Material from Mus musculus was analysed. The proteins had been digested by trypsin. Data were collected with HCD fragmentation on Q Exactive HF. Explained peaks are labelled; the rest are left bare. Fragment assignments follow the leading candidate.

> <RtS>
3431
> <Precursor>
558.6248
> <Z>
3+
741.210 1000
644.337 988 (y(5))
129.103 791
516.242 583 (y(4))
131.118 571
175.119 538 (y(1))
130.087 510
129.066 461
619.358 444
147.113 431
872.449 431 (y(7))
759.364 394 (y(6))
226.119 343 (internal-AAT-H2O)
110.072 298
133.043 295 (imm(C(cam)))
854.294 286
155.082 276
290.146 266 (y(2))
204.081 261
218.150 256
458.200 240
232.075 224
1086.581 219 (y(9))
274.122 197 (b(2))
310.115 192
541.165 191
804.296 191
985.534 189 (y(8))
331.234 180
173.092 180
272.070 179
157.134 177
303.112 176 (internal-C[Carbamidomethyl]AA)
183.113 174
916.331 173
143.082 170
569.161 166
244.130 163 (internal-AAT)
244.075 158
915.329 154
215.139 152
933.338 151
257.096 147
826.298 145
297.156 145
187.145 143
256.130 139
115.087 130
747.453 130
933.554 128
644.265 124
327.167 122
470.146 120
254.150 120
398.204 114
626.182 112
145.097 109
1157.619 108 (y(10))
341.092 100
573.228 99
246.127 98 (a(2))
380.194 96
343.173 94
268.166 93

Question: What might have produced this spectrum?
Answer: {"LC[Carbamidomethyl]AATATILDKPEDR": "near certain, 99%"}

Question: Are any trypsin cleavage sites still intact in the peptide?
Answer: Count: 0.

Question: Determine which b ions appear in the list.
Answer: b2.

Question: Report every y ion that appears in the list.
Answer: y1, y2, y4, y5, y6, y7, y8, y9 and y10.